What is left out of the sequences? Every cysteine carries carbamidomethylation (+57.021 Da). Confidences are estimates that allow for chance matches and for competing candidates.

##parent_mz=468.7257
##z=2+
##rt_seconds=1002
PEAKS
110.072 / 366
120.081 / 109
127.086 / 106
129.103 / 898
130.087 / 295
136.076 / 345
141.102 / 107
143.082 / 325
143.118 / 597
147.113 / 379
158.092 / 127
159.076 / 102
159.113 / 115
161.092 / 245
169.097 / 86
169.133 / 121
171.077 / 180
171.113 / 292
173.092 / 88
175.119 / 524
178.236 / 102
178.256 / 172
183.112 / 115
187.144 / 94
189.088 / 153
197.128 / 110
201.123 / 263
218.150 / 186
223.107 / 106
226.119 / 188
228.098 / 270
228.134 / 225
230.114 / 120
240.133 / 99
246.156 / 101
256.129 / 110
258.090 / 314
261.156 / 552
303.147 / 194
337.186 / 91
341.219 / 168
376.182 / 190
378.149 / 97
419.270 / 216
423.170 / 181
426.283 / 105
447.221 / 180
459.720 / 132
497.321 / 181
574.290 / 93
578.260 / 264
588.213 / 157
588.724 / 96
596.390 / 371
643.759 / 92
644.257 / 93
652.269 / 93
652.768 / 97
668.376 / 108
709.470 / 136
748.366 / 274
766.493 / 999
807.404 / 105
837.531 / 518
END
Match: STGLMADNK
Reliability: 99%
Modifications: none
Chemical formula: C37H65N11O15S
Theoretical neutral mass: 935.4382 Da
Error: -1.5 ppm
Matched intensity: 29%
Bonds covered: 6 of 8
Neutral mass: 935.437 Da
Stretches of unproven order: S1-T2, G3-L4
Peak identities:
129.103: y1-H2O
261.156: y2
147.113: y1
130.087: y1-NH3
748.366: y7
228.098: b3-H2O
578.260: y5
161.092: a2
376.182: y3
171.077: b2-H2O
447.221: y4
189.088: b2
459.720: precursor-H2O 2+
Probable second peptide in the scan: VAGLVRPPK/2 at m/z 468.80, with b2 171.113, b3 228.134, b4 341.219, y4 497.321, b6 596.390, y6 709.470, y7 766.493, y8 837.531

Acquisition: Biological source: Moorella thermoacetica ATCC 39073. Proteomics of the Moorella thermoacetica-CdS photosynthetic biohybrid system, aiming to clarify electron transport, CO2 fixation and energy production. Conditions of this sample: strain: ATCC 39073. Proteins were subjected to digestion with trypsin. The spectra come from Orbitrap Fusion Lumos, and fragmentation was by HCD.